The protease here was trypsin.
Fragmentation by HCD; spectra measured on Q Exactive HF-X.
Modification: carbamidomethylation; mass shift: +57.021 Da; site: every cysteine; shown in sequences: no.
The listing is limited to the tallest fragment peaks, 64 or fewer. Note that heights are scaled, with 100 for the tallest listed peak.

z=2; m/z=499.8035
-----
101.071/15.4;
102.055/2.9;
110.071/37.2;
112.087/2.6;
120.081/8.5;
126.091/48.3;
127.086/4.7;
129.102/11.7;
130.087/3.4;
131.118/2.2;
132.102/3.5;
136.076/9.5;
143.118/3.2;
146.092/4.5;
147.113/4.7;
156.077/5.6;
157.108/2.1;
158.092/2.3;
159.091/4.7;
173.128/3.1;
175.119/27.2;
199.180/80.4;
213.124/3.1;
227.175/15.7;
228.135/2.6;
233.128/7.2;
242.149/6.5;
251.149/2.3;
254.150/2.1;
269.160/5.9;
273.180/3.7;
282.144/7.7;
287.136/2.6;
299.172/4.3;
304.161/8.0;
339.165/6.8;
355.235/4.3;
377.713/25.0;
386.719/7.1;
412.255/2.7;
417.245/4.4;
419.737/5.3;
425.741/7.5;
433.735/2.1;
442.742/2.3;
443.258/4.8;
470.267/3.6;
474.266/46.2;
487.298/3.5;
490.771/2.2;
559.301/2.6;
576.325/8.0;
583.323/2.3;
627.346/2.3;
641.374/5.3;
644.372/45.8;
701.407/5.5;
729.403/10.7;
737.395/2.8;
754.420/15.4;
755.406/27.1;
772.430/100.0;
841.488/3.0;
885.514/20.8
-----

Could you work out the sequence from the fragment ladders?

Precursor m/z = 499.8035, charge = 2+, neutral mass = 997.592 Da.

y ions: C-terminus first, starting mass water plus a proton (19.018):
y1 175.119: +156.101 = R
y2 304.161: +129.042 = E
y3 417.245: +113.084 = L/I
y4 474.266: +57.021 = G
y? 644.372: +170.106 = perhaps A + V, or G + L/I (order unknown)
y? 772.430: +128.058 = Q
y? 885.514: +113.084 = L/I
Whole peptide (MH+) minus the last y ion: 113.09 = L/I

b-ion series, N-terminus onward, starting at 1.007 (a proton):
b2 227.175: +226.168 = maybe L/I + L/I
b3 355.235: +128.060 = Q

So far the sequence reads LLQ<gap 170.106>GLER, with masses in place of the unread parts. Mass does not tell L from I, so L stands for either.

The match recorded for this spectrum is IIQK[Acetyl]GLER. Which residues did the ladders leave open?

170.106 = K[Acetyl] (calculated 170.106)
Peptide mass: 997.592 Da (calculated).

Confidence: 0.99
Matched peaks: immonium Q = 101.07, immonium E = 102.06, immonium R-NH3 = 112.09, immonium K(ac)-NH3 = 126.09, immonium K(ac) = 143.12, y1-H2O+ = 157.11, y1-NH3+ = 158.09, y1+ = 175.12, a2+ = 199.18, b2+ = 227.18, int K[Acetyl]G = 228.14, int IQ = 242.15, y2-NH3+ = 287.14, int QK[Acetyl] = 299.17, y2+ = 304.16, b3+ = 355.24, y6-H2O++ = 377.71, y6++ = 386.72, int IQK[Acetyl] = 412.26, y3+ = 417.25, y7++ = 443.26, y4+ = 474.27, y5-NH3+ = 627.35, y5+ = 644.37, y6-H2O+ = 754.42, y6-NH3+ = 755.41, y6+ = 772.43, y7+ = 885.51